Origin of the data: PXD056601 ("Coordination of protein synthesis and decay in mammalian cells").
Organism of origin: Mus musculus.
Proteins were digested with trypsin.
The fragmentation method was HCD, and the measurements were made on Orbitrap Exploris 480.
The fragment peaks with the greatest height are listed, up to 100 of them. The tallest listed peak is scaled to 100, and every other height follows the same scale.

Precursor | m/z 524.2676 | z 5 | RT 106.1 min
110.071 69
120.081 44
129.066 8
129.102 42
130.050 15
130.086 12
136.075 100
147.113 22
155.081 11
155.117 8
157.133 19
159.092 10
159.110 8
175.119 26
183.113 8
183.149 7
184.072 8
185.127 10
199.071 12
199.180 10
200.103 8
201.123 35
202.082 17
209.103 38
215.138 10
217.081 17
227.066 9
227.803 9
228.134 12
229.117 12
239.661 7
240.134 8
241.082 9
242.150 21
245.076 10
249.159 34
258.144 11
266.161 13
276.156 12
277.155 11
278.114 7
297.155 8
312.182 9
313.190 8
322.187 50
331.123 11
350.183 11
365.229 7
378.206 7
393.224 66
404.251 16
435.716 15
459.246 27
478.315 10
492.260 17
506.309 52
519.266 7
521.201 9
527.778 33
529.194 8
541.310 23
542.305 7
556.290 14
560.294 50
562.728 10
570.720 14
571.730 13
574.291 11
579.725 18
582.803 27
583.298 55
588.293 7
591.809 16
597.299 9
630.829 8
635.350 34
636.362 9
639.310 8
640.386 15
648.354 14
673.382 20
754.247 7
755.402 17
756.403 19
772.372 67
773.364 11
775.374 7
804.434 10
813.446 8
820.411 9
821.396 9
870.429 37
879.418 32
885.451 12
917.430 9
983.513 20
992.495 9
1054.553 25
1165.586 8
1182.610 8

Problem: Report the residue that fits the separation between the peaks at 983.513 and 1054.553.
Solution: A gap of 71.040 fits alanine (A), residue mass 71.037.

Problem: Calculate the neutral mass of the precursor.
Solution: A neutral mass of 2616.302 Da follows from (m/z − 1.00728) × 5.

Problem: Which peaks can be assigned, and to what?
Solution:
147.113 y1
276.156 y2
404.251 y3
541.310 y4
755.402 y6
378.206 y6^2
870.429 y7
435.716 y7^2
983.513 y8
492.260 y8^2
1054.553 y9
527.778 y9^2
1182.610 y10
591.809 y10^2
648.354 y11^2
209.103 b2
322.187 b3
393.224 b4
506.309 b5
635.350 b6
879.418 b8
992.495 b9
597.299 b11^2
129.102 y1-H2O
130.086 y1-NH3
258.144 y2-H2O
312.182 y5-NH3^2
519.266 y9-NH3^2
1165.586 y10-NH3
582.803 y10-H2O^2
583.298 y10-NH3^2
588.293 b11-H2O^2
365.229 a4
478.315 a5
157.133 internal-LA-CO
184.072 internal-NS-H2O
185.127 internal-LA
199.071 internal-SE-H2O
200.103 internal-QA
201.123 internal-DL-CO
202.082 internal-NS
217.081 internal-SE
227.066 internal-ED-H2O
228.134 internal-LN
229.117 internal-DL
242.150 internal-IQ
245.076 internal-ED
266.161 internal-HK
331.123 internal-NSE
110.071 imm H

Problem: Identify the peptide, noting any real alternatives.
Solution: AHLALEEDLNSEIQALDDVHKEK
Match confidence: almost certain, 99%
Other contenders: none

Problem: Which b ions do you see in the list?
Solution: b2, b3, b4, b5, b6, b8, b9 and b11.

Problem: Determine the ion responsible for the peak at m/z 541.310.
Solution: The annotation at m/z 541.310 is y4, which stands for the last 4 residues (HKEK), charge 1+.

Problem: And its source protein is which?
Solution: Transcriptional regulator ATRX (Atrx, Q61687), residues 406 to 428.

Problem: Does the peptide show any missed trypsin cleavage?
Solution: 1 left uncut: after K21.